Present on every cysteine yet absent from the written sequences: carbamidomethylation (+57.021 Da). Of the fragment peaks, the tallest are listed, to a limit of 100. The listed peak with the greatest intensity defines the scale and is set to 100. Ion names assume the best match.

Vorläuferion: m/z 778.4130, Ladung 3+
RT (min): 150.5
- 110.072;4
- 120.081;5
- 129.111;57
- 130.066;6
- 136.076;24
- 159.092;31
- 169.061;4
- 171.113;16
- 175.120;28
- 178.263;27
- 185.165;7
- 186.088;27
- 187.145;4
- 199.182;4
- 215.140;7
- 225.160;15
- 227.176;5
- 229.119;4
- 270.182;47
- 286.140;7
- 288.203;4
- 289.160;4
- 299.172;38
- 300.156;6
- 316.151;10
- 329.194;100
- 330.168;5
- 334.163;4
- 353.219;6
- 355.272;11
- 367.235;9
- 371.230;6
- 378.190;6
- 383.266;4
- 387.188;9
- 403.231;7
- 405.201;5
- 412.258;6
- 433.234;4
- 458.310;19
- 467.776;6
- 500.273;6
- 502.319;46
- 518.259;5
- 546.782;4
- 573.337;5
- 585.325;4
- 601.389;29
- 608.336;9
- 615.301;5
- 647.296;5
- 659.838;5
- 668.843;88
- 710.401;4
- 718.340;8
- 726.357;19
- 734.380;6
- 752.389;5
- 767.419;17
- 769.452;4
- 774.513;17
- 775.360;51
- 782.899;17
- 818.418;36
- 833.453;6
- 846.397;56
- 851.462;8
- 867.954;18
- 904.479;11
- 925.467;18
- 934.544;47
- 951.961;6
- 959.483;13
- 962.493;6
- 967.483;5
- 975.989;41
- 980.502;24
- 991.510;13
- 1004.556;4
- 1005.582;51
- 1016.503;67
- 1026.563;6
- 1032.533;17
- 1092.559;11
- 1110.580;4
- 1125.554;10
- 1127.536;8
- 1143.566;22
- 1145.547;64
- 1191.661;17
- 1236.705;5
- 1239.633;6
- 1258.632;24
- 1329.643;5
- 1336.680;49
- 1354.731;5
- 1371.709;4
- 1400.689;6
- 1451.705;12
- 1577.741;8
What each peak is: 175.120 is y1, 288.203 is y2, 458.310 is y4, 573.337 is y5, 710.401 is y6, 767.419 is y7, 904.479 is y8, 991.510 is y9, 1092.559 is y10, 546.782 is y10++, 1239.633 is y11, 1336.680 is y12, 668.843 is y12++, 1451.705 is y13, 726.357 is y13++, 782.899 is y14++, 818.418 is y15++, 867.954 is y16++, 925.467 is y17++, 975.989 is y18++, 1032.533 is y19++, 1110.580 is y21++, 171.113 is b2, 270.182 is b3, 383.266 is b4, 769.452 is b8, 659.838 is y12-H2O++, 967.483 is y18-NH3++, 355.272 is a4, 286.140 is internal-DVA, 300.156 is internal-ALD, 316.151 is internal-TDV, 330.168 is internal-ITD, 371.230 is internal-GVIT, 387.188 is internal-TDVA, 110.072 is Imm-H, 120.081 is Imm-F
Rank 1: IGVITDVALDPFTSHGHDGILR
P(correct): 99%
Alternative assignments: n/a
Mass error: -0.2 ppm | Intensity explained: 35% | Bonds covered: 20 of 21 | Protein match: Delta-aminolevulinic acid dehydratase (hemB, Q2KA29) | Taxon: Rhizobium etli | Specificity: one end was not made by the enzyme | Order taken from the database: G19-I20

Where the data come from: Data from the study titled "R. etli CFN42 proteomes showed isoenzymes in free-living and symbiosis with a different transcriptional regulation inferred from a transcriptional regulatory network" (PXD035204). Material from Rhizobium etli CFN 42 was analysed. Sample conditions: strain: CFN42; material: free-living cells; setting: free-living culture; time: 6 h growth; medium: minimal medium with ammonium chloride and succinate. The proteins underwent trypsin digestion. Note that the data were acquired on LTQ with HCD fragmentation.